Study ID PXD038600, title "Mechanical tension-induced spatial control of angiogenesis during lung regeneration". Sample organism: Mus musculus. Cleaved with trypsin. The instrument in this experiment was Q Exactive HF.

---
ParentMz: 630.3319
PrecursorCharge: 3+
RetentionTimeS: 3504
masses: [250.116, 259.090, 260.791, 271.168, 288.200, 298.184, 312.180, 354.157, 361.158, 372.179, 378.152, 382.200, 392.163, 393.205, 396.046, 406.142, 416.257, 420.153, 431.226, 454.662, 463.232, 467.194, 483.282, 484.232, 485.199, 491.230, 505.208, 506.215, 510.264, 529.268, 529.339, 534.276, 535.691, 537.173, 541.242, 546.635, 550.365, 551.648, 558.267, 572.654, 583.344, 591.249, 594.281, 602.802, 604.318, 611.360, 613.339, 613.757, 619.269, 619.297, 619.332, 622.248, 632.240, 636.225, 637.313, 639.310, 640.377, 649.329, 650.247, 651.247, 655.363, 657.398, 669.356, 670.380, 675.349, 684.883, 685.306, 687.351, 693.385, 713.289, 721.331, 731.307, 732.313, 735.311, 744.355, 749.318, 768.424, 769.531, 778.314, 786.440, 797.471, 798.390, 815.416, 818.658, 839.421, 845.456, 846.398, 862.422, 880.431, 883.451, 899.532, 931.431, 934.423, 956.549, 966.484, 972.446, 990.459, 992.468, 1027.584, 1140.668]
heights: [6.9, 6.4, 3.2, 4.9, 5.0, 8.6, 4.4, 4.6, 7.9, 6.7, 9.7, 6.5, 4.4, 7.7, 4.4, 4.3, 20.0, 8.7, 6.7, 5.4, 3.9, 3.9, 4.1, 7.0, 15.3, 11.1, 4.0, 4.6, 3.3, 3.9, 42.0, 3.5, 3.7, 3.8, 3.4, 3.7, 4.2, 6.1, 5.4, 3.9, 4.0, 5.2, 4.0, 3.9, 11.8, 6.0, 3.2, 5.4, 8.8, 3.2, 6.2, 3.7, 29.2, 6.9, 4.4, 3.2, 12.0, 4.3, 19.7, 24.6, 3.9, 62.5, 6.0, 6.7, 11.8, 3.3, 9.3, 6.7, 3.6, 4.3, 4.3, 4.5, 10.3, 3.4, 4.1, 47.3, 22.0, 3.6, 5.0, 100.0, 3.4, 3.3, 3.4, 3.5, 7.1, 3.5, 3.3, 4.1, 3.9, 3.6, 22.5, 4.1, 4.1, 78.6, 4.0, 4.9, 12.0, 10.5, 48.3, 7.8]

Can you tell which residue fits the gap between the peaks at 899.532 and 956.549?
Here the gap is 57.017, a match for glycine (G) with its residue mass of 57.021.

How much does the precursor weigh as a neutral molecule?
The m/z less the proton mass (1.00728), all multiplied by 3, is 1887.974 Da.

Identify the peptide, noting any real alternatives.
EELMM(ox)VLAGLEQLQIR
ID confidence: 95%

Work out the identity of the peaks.
259.090 is b2+ | 288.200 is y2+ | 354.157 is b3-H2O+ | 372.179 is b3+ | 378.152 is MM(ox)V internal | 392.163 is LMM(ox) internal | 416.257 is y3+ | 485.199 is b4-H2O+ | 491.230 is LMM(ox)V internal | 529.339 is y4+ | 611.360 is y11-H2O++ | 632.240 is b5-H2O+ | 640.377 is y5-NH3+ | 650.247 is b5+ | 657.398 is y5+ | 684.883 is y12-H2O++ | 731.307 is b6-H2O+ | 749.318 is b6+ | 768.424 is y6-H2O+ | 786.440 is y6+ | 899.532 is y7+ | 956.549 is y8+ | 972.446 is b9-H2O+ | 990.459 is b9+ | 1027.584 is y9+ | 1140.668 is y10+